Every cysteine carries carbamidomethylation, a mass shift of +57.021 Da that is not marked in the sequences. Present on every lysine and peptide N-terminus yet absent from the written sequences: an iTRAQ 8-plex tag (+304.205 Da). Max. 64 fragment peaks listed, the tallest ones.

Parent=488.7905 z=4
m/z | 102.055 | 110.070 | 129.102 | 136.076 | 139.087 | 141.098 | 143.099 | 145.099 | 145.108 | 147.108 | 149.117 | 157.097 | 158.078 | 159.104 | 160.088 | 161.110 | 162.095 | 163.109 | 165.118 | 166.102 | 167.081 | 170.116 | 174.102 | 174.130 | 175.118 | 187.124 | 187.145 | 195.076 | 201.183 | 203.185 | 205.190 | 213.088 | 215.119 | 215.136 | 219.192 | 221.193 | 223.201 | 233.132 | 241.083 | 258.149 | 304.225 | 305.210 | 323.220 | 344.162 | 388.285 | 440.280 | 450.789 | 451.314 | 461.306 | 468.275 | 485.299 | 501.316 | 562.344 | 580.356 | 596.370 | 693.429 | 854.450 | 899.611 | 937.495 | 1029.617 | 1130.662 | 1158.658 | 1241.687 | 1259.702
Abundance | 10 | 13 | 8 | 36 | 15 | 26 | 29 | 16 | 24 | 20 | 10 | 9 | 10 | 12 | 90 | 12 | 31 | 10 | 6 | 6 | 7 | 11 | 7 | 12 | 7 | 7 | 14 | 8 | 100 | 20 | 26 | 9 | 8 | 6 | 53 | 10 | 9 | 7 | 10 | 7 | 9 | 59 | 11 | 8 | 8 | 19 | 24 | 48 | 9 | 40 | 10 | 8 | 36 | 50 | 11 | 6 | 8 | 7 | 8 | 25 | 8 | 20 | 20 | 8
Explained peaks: whole tag = 305.210 | y2 = 580.356 | y1 = 451.314 | b1 = 468.275 | Imm-Y = 136.076 | y2-H2O = 562.344 | b3 = 1029.617 | b2^2 = 450.789 | b4 = 1158.658 | b5-H2O = 1241.687 | a1 = 440.280 | Imm-E = 102.055 | a4 = 1130.662 | b5 = 1259.702 | y3 = 693.429
Potential peptides:
* YKEETIEK: 0.99
Monoisotopic mass: 1951.1394 Da | Cleavages seen: 7 of 7 | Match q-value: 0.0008 | Residues the ladder does not order: none

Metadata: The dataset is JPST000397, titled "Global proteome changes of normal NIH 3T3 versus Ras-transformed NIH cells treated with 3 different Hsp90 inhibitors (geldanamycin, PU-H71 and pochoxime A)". The biological material was derived from Mus musculus. An isogenic pair of normal and Ras-transformed NIH-3T3 mouse fibroblasts was used to test how three chemically different Hsp90 inhibitors (geldanamycin, PU-H71, pochoxime A) change the proteome, and whether transformed cells are more sensitive. Cells were treated at IC25 doses or with DMSO for 24 h, and the eight conditions were multiplexed with iTRAQ 8-plex in three biological experiments, each fractionated before LC-MS/MS. Conditions of this sample: material: cultured fibroblast cells; time: 24 h treatment; medium: DMEM with 10% fetal bovine serum; mixed in run: normal NIH-3T3 and Ras-transformed NIH-3T3 cells treated with vehicle (DMSO), geldanamycin, PU-H71 or pochoxime A. The sample was digested using trypsin. The instrument was TripleTOF 5600.